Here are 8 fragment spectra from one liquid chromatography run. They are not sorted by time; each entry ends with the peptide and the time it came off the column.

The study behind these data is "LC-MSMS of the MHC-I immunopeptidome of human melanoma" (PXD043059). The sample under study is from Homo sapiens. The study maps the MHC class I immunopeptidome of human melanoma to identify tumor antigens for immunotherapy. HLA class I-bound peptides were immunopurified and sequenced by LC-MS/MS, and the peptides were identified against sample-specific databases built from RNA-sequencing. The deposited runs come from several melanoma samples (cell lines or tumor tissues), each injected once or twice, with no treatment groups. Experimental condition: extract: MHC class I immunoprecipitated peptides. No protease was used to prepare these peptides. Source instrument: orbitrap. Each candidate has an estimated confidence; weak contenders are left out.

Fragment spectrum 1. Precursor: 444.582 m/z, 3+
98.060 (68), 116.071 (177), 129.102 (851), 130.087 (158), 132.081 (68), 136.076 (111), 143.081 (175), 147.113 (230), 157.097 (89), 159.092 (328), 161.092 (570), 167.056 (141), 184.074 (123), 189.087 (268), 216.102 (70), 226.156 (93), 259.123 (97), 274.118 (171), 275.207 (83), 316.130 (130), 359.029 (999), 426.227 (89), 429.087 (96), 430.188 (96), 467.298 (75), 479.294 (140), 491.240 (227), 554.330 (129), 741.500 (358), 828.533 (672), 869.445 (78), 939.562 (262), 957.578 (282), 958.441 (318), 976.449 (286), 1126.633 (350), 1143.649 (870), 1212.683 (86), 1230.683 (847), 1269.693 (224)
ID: TSWESPKQIKK - confident
Peak annotations: 147.113 is y1, 275.207 is y2, 741.500 is y6, 828.533 is y7, 957.578 is y8, 479.294 is y8 2+, 1143.649 is y9, 1230.683 is y10, 189.087 is b2, 129.102 is y1-H2O, 130.087 is y1-NH3, 939.562 is y8-H2O, 1126.633 is y9-NH3, 1212.683 is y10-H2O, 161.092 is a2, 226.156 is PK internal, 274.118 is SW internal, 316.130 is WE internal, 467.298 is PKQI internal, 159.092 is imm. W
tR = 29.7 min

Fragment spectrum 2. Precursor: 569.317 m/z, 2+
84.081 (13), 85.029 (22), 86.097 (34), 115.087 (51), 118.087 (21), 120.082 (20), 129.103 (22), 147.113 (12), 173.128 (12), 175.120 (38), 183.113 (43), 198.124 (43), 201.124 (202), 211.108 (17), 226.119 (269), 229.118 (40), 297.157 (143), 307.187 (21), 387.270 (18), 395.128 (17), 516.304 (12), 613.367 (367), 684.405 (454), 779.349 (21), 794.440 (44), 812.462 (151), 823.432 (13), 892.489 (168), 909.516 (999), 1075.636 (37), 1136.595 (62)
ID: EVPQAPEVLR - confident
Peak annotations: 175.120 is y1, 387.270 is y3, 613.367 is y5, 307.187 is y5 2+, 684.405 is y6, 812.462 is y7, 909.516 is y8, 229.118 is b2, 892.489 is y8-NH3, 211.108 is b2-H2O, 201.124 is a2, 198.124 is PQ-CO internal, 226.119 is PQ internal, 297.157 is PQA internal, 86.097 is imm. L/I
tR = 56.3 min

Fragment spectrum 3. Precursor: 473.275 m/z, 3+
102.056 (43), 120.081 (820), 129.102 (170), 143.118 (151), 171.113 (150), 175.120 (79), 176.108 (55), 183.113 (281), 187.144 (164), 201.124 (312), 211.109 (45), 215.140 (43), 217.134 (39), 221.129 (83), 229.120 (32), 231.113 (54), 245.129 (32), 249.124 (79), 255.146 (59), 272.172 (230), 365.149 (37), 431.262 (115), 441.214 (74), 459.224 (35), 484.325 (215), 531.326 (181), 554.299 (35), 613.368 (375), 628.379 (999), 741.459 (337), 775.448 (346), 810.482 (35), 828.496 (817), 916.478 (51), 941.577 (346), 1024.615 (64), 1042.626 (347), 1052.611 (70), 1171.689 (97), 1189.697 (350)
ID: EVFTISKELVPR - confident
Peak annotations: 175.120 is y1, 272.172 is y2, 484.325 is y4, 613.368 is y5, 741.459 is y6, 828.496 is y7, 941.577 is y8, 1042.626 is y9, 1189.697 is y10, 229.120 is b2, 255.146 is y2-NH3, 810.482 is y7-H2O, 1024.615 is y9-H2O, 1171.689 is y10-H2O, 211.109 is b2-H2O, 459.224 is b4-H2O, 916.478 is b8-H2O, 102.056 is a1, 201.124 is a2, 187.144 is TI-CO internal, 215.140 is TI internal, 221.129 is FT-CO internal, 231.113 is FT-H2O internal, 249.124 is FT internal, 120.081 is imm. F
tR = 69.0 min

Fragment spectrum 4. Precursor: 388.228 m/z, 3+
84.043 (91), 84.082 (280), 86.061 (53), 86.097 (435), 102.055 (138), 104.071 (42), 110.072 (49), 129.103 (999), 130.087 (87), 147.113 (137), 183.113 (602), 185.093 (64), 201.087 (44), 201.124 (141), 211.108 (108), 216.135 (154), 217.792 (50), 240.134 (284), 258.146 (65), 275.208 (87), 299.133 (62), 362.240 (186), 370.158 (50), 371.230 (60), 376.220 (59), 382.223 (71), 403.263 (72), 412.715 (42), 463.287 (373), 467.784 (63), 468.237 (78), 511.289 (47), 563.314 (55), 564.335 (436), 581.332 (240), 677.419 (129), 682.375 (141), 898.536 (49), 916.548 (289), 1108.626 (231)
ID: EVEKITTSKK - confident
Peak annotations: 147.113 is y1, 275.208 is y2, 362.240 is y3, 463.287 is y4, 564.335 is y5, 677.419 is y6, 403.263 is y7 2+, 467.784 is y8 2+, 129.103 is y1-H2O, 130.087 is y1-NH3, 916.548 is y8-H2O, 211.108 is b2-H2O, 581.332 is b5-H2O, 682.375 is b6-H2O, 102.055 is a1, 201.124 is a2, 382.223 is p-H2O 3+, 216.135 is SK internal, 240.134 is EK-H2O internal, 258.146 is EK internal, 371.230 is EKI internal, 84.082 is imm. K-NH3, 86.097 is imm. L/I
tR = 15.8 min

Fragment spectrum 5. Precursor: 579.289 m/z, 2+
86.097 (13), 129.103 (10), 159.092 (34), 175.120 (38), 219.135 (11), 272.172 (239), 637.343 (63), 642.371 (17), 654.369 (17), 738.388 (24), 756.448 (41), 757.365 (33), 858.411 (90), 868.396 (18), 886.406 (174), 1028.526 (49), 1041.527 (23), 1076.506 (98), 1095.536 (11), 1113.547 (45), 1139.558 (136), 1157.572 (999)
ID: ESWTPREPR - confident
Peak annotations: 175.120 is y1, 272.172 is y2, 654.369 is y5, 1028.526 is y8, 757.365 is b6, 886.406 is b7, 637.343 is y5-NH3, 738.388 is y6-NH3, 868.396 is b7-H2O, 858.411 is a7, 1157.572 is p, 159.092 is imm. W
tR = 35.9 min

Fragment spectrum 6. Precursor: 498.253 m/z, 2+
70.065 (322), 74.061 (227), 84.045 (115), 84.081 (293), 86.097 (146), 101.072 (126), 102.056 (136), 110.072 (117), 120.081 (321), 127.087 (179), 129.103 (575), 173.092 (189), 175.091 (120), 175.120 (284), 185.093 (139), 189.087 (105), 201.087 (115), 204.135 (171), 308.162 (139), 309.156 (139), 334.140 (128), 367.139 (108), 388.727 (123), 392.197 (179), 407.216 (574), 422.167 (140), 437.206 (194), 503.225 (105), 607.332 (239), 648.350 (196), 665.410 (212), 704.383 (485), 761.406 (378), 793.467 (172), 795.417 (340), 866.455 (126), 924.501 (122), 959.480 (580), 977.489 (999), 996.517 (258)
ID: EAFKQGMGK - confident
Peak annotations: 204.135 is y2, 392.197 is y4, 648.350 is y6, 795.417 is y7, 866.455 is y8, 201.087 is b2, 129.103 is y1-H2O, 503.225 is y5-NH3, 102.056 is a1, 173.092 is a2, 84.045 is imm. E-H2O, 84.081 is imm. K-NH3, 101.072 is imm. Q, 120.081 is imm. F
tR = 22.6 min

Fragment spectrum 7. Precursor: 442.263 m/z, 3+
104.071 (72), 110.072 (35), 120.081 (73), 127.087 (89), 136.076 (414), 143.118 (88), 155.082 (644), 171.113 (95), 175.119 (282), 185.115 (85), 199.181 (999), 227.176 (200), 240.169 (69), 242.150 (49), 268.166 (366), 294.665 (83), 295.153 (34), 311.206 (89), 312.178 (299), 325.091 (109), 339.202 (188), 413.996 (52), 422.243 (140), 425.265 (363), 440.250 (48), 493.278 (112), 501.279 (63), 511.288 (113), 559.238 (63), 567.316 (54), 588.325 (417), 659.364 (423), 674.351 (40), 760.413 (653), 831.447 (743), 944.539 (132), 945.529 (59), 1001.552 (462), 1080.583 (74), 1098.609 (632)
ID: LIPGLATAYIHR - confident
Peak annotations: 175.119 is y1, 312.178 is y2, 425.265 is y3, 588.325 is y4, 294.665 is y4 2+, 659.364 is y5, 760.413 is y6, 831.447 is y7, 944.539 is y8, 1001.552 is y9, 501.279 is y9 2+, 1098.609 is y10, 227.176 is b2, 295.153 is y2-NH3, 1080.583 is y10-H2O, 199.181 is a2, 127.087 is PG-CO internal, 143.118 is GL-CO internal, 155.082 is PG internal, 171.113 is GL internal, 242.150 is GLA internal, 268.166 is IPG internal, 339.202 is PGLA internal, 440.250 is PGLAT internal, 511.288 is PGLATA internal, 110.072 is imm. H, 136.076 is imm. Y
tR = 69.6 min

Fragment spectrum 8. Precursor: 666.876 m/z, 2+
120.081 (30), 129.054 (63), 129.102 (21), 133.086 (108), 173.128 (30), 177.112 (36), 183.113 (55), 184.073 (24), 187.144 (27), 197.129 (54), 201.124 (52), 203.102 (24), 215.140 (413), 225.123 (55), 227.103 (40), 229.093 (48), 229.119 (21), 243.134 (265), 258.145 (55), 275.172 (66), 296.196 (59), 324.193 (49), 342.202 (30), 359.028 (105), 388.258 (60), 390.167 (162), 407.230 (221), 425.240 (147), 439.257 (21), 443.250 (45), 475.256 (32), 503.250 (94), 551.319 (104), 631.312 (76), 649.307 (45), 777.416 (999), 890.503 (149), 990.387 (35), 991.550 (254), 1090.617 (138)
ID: EIVTLPEYIQK - confident
Peak annotations: 275.172 is y2, 388.258 is y3, 551.319 is y4, 777.416 is y6, 890.503 is y7, 991.550 is y8, 1090.617 is y9, 243.134 is b2, 342.202 is b3, 443.250 is b4, 129.102 is y1-H2O, 258.145 is y2-NH3, 225.123 is b2-H2O, 324.193 is b3-H2O, 425.240 is b4-H2O, 215.140 is a2, 173.128 is VT-CO internal, 183.113 is VT-H2O internal, 201.124 is VT internal, 227.103 is PE internal, 390.167 is PEY internal, 503.250 is LPEY internal, 631.312 is PEYIQ internal
tR = 73.8 min